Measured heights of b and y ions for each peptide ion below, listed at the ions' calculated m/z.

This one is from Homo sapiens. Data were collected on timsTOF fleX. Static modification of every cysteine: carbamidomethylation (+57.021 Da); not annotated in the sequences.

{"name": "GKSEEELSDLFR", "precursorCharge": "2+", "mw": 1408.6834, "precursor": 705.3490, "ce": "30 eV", "ms2": {"273.16": [758, "b3"], "402.20": [687, "b4"], "435.27": [646, "y3"], "531.24": [565, "b5"], "550.30": [1000, "y4"], "637.33": [495, "y5"], "660.28": [344, "b6"], "750.41": [495, "y6"], "773.37": [545, "b7"], "879.46": [535, "y7"], "975.43": [565, "b9"], "1008.50": [495, "y8"], "1137.54": [91, "y9"], "1224.57": [879, "y10"]}}

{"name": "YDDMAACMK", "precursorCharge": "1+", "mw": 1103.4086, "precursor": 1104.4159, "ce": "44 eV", "ms2": {"509.22": [225, "y4"], "525.16": [1000, "b4"], "667.24": [540, "b6"], "711.30": [584, "y6"], "826.33": [663, "y7"], "958.31": [517, "b8"]}}

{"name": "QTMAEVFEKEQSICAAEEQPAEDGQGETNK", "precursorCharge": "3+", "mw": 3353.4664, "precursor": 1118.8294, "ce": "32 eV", "ms2": {"432.19": [229, "b4"], "573.26": [328, "y11^2"], "766.33": [738, "y14^2"], "841.38": [721, "b14^2"], "848.37": [303, "y8"], "1064.51": [590, "b9"], "1105.49": [156, "b19^2"], "1145.51": [1000, "y11"], "1274.56": [229, "y23^2"]}}

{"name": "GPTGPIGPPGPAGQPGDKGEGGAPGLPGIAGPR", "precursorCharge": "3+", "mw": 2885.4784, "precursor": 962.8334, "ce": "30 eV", "ms2": {"523.29": [795, "b6"], "851.95": [244, "y19^2"], "934.55": [436, "y10"], "1154.10": [769, "y26^2"], "1453.71": [1000, "b17"]}}

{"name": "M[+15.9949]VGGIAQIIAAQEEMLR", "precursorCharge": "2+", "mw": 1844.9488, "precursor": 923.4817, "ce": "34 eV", "ms2": {"474.24": [117, "b5"], "673.33": [1000, "b7"], "677.33": [974, "y5"], "786.42": [909, "b8"], "876.42": [493, "y7"], "899.50": [909, "b9"], "947.46": [312, "y8"], "970.54": [182, "b10"], "1060.55": [831, "y9"], "1301.69": [338, "y11"]}}

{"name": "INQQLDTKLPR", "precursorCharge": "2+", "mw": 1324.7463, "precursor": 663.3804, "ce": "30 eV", "ms2": {"272.17": [965, "y2"], "356.19": [736, "b3"], "385.26": [770, "y3"], "484.25": [402, "b4"], "597.34": [793, "b5"], "614.40": [540, "y5"], "712.36": [103, "b6"], "729.43": [1000, "y6"], "842.51": [379, "y7"], "941.51": [724, "b8"], "970.57": [483, "y8"], "1054.59": [207, "b9"], "1098.63": [356, "y9"]}}

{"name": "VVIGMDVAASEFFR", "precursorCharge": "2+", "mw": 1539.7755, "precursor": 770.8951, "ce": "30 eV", "ms2": {"199.14": [379, "b2"], "312.23": [375, "b3"], "322.19": [589, "y2"], "369.25": [539, "b4"], "469.26": [450, "y3"], "500.29": [354, "b5"], "598.30": [168, "y4"], "615.32": [489, "b6"], "685.33": [764, "y5"], "714.39": [779, "b7"], "756.37": [568, "y6"], "785.42": [282, "b8"], "827.40": [1000, "y7"], "856.46": [225, "b9"], "926.47": [518, "y8"], "943.49": [250, "b10"], "1041.50": [428, "y9"], "1172.54": [79, "y10"], "1229.56": [371, "y11"], "1342.65": [221, "y12"], "1366.67": [79, "b13"]}}

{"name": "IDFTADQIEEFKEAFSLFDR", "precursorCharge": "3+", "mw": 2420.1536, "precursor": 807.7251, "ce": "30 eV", "ms2": {"229.12": [869, "b2"], "376.19": [494, "b3"], "437.21": [306, "y3"], "477.23": [369, "b4"], "548.27": [644, "b5"], "550.30": [556, "y4"], "637.33": [337, "y5"], "694.85": [1000, "y11^2"], "759.37": [331, "y12^2"], "784.40": [137, "y6"], "855.44": [356, "y7"], "892.92": [375, "b15^2"], "904.44": [56, "b8"], "937.45": [550, "y15^2"], "972.97": [438, "y16^2"], "984.48": [312, "y8"], "1023.49": [406, "y17^2"], "1033.48": [244, "b9"], "1097.03": [281, "y18^2"], "1154.54": [444, "y19^2"], "1162.53": [281, "b10"], "1637.77": [375, "b14"]}}

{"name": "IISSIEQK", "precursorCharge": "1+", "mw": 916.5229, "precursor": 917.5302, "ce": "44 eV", "ms2": {"275.17": [715, "y2"], "404.21": [355, "y3"], "514.32": [1000, "b5"], "517.30": [250, "y4"], "604.33": [453, "y5"], "643.37": [436, "b6"], "691.36": [326, "y6"], "771.42": [488, "b7"]}}

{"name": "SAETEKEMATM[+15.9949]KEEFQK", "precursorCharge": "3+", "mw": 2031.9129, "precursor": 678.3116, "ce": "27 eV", "ms2": {"629.79": [578, "y10^2"], "646.30": [569, "b6"], "680.33": [604, "y5"], "758.36": [1000, "y12^2"], "775.35": [509, "b7"], "808.42": [991, "y6"], "822.88": [802, "y13^2"], "906.39": [293, "b8"], "937.93": [483, "y15^2"], "955.46": [405, "y7"], "977.42": [405, "b9"], "1225.51": [190, "b11"]}}

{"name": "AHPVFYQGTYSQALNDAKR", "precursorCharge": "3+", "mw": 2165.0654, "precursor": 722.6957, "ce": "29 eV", "ms2": {"489.28": [477, "y4"], "552.29": [424, "b5"], "582.78": [485, "b10^2"], "662.34": [1000, "y12^2"], "716.40": [432, "y6"], "787.44": [356, "y7"], "807.90": [742, "y14^2"], "915.50": [470, "y8"], "979.49": [508, "y17^2"], "1001.48": [76, "b9"], "1002.53": [432, "y9"]}}

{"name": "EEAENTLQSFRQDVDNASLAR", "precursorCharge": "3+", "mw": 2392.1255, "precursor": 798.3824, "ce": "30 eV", "ms2": {"246.16": [417, "y2"], "544.77": [630, "y10^2"], "622.82": [1000, "y11^2"], "696.35": [496, "y12^2"], "739.87": [283, "y13^2"], "746.38": [465, "y7"], "803.90": [716, "y14^2"], "845.45": [307, "y8"], "860.44": [520, "y15^2"], "915.41": [599, "b8"], "960.47": [94, "y9"], "967.99": [370, "y17^2"], "974.44": [496, "b17^2"], "1017.95": [71, "b18^2"], "1032.51": [536, "y18^2"], "1068.03": [567, "y19^2"]}}